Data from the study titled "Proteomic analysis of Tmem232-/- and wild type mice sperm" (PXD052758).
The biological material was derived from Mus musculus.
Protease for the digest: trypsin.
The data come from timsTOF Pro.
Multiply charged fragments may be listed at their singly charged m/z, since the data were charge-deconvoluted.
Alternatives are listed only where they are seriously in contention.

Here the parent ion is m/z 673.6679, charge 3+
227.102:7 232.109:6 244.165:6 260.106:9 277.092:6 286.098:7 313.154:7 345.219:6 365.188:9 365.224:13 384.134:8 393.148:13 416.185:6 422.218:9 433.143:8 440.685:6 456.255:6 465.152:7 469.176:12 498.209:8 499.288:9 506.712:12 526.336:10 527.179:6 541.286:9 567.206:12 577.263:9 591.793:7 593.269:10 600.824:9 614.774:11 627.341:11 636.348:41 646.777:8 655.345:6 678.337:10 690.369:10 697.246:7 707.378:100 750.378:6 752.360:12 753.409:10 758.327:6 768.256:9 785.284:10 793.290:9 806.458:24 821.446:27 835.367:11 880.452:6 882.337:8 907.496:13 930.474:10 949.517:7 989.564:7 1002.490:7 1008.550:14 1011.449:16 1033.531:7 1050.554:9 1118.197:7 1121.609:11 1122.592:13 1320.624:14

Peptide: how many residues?
Residue count: 18.

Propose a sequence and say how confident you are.
C(cam)VN(deam)SEHGLLTTVAYQLGR, 90%

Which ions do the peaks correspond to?
232.109 [a2] | 260.106 [b2] | 345.219 [y3] | 393.148 [b7++] | 440.685 [b8-H2O++] | 456.255 [y4-NH3] | 636.348 [y5] | 690.369 [y6-NH3] | 707.378 [y6] | 768.256 [b7-NH3] | 785.284 [b7] | 806.458 [y7] | 880.452 [y16++] | 907.496 [y8] | 1008.550 [y9] | 1011.449 [b9] | 1121.609 [y10]